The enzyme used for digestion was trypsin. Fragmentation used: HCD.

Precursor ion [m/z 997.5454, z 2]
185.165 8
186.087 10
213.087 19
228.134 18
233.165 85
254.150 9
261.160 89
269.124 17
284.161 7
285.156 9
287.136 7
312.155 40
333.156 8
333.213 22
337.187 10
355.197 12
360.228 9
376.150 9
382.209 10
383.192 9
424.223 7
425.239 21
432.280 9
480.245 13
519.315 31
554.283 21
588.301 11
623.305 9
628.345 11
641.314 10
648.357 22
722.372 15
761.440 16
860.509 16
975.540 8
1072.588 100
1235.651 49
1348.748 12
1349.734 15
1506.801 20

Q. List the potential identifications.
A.
1) FLVQGTLYPDVIESVSVK, firm, 99%

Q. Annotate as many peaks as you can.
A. int. QG 186.09 | int. PD 213.09 | int. VQ 228.13 | a2 233.17 | b2 261.16 | int. QGT-18 269.12 | int. VQG 285.16 | int. QGT 287.14 | int. PDV 312.16 | y3 333.21 | b3 360.23 | int. YPD 376.15 | int. PDVI 425.24 | y4 432.28 | y5 519.32 | int. PDVIE 554.28 | b6-18 628.35 | int. PDVIES 641.31 | y6 648.36 | y7 761.44 | y8 860.51 | y9 975.54 | y10 1072.59 | y11 1235.65 | y14 1506.80

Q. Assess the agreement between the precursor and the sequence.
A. The error is -0.5 ppm, given a calculated m/z of 997.5459.

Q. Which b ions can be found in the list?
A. b2 and b3.